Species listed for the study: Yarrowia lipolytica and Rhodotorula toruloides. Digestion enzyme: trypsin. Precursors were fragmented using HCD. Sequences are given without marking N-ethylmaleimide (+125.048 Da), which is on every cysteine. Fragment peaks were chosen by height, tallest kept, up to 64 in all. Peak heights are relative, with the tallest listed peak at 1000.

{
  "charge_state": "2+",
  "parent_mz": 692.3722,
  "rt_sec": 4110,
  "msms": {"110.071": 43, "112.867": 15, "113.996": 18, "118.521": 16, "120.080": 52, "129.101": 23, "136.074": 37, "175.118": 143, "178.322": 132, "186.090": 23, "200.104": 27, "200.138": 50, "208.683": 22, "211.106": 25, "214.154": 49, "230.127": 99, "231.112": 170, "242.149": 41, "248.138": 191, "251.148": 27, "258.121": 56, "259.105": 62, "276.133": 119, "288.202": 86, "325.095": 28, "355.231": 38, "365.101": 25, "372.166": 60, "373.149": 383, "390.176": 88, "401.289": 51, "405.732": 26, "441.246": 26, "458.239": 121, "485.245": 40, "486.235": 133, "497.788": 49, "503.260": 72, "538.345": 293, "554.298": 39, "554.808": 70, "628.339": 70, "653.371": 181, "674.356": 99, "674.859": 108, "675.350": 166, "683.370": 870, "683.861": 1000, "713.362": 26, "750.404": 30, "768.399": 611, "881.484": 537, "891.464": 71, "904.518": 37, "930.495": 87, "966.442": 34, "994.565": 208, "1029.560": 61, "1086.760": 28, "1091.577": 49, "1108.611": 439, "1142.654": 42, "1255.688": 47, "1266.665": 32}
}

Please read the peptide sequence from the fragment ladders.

The precursor ion (m/z 692.3722, charge 2+) has a neutral mass of 1382.730 Da.

y ladder (C-terminus first), start = water + proton (19.018):
y1 175.118: +156.100 = R
y2 288.202: +113.084 = L/I
y3 401.289: +113.087 = L/I
y4 538.345: +137.056 = H
y5 653.371: +115.026 = D
y6 768.399: +115.028 = D
y7 881.484: +113.085 = L/I
y8 994.565: +113.081 = L/I
y9 1108.611: +114.046 = N
y10 1255.688: +147.077 = F
MH+ minus the last y ion: 128.05 = Q

From the N-terminus, the b series, with one proton (1.007) as its origin:
b2 276.133: +275.126 = a gap (could be F + Q, or K + M(+15.99), in either order)
b3 390.176: +114.043 = N
b4 503.260: +113.084 = L/I

The peptide assignment is QFNLIDDHLLR, for which the calculated mass is 1382.731 Da. These steps cannot tell L from I.

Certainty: 99%
Interpreted peaks: 110.071 = H immonium, 120.080 = F immonium, 175.118 = y1, 248.138 = a2, 251.148 = internal HL, 258.121 = b2-H2O, 259.105 = b2-NH3, 276.133 = b2, 288.202 = y2, 372.166 = b3-H2O, 373.149 = b3-NH3, 390.176 = b3, 401.289 = y3, 441.246 = y7^2, 485.245 = b4-H2O, 486.235 = b4-NH3, 497.788 = y8^2, 503.260 = b4, 538.345 = y4, 554.808 = y9^2, 628.339 = y10^2, 653.371 = y5, 683.370 = prec-H2O^2, 683.861 = prec-NH3^2, 713.362 = b6-H2O, 768.399 = y6, 881.484 = y7, 994.565 = y8, 1091.577 = y9-NH3, 1108.611 = y9, 1255.688 = y10